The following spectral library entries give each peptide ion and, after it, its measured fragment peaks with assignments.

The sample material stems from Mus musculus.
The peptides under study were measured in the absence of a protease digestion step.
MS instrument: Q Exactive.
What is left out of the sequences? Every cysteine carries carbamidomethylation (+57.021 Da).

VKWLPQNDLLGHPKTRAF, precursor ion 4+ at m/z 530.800
101.0690 = 9 imm(Q)
102.0553 = 7
110.0716 = 25 imm(H)
115.0867 = 8
120.0807 = 40 imm(F)
129.1021 = 80
132.1020 = 14
136.0753 = 31
159.0912 = 12 imm(W)
182.0810 = 8
201.1230 = 12
215.1386 = 7
226.1179 = 11 internal-PQ
272.1752 = 7
455.1881 = 11 internal-PQND
456.2603 = 23
463.2172 = 15
527.3350 = 13 b4
599.3320 = 26
719.4183 = 55 y6
774.4455 = 12
856.4655 = 11 y7
913.5013 = 20 y8
1026.5674 = 43 y9
1059.5825 = 28
1061.5771 = 33
1067.5525 = 7
1139.6655 = 38 y10
1254.6885 = 29 y11
1351.7104 = 10 y12-NH3
1368.7329 = 64 y12
1479.7661 = 22 y13-NH3
1496.7908 = 10 y13
1558.7977 = 8
1576.8188 = 33 y14-NH3
1593.8501 = 100 y14
1677.7405 = 11
2005.0818 = 13
2021.1021 = 8 y17
2119.1768 = 8
Assignment confidence: high

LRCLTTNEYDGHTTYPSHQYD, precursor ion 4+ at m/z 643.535
102.0552 = 25 imm(E)
110.0716 = 44 imm(H)
120.0808 = 18
129.1022 = 38
136.0756 = 59 imm(Y)
161.0916 = 16
216.0975 = 12 internal-TN
299.6776 = 11
430.2237 = 21 b3
450.2087 = 13 internal-PSHQ
515.3120 = 45 a4
543.3074 = 30 b4
616.3667 = 22
626.3495 = 23 b5-H2O
727.3951 = 30 b6-H2O
745.4023 = 15 b6
746.3024 = 65 y6
843.4776 = 25
859.4476 = 20 b7
909.3641 = 12 y7
988.4890 = 23 b8
1111.4623 = 13 y9
1282.6895 = 16
1285.6721 = 100
1305.5463 = 11 y11
1420.5709 = 25 y12
1468.7412 = 22
1551.7811 = 53
1569.7847 = 23
1583.6272 = 56 y13
1644.7477 = 13 b14-H2O
1680.8176 = 65
1698.8367 = 53
1712.6678 = 29 y14
1751.8457 = 12
1769.8694 = 33
1826.7172 = 23 y15
1927.7697 = 12 y16
2518.0854 = 17
2535.0693 = 16
Assignment confidence: high